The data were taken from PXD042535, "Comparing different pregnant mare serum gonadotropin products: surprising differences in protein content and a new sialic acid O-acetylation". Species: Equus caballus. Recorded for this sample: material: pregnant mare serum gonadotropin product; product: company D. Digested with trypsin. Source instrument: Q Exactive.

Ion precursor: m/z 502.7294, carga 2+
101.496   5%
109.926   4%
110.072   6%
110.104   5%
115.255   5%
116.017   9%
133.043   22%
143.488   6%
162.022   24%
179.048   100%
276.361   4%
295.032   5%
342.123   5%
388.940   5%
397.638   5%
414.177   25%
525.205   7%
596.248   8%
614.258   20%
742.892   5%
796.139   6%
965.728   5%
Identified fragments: y1 (179.048); b3 (414.177); b5 (614.258); b4-H2O (525.205); b5-H2O (596.248); imm H (110.072); imm C(cam) (133.043)
Peptide call: EFHEAIVC[Carbamidomethyl]
Confidence in the match: moderate
Runners-up: none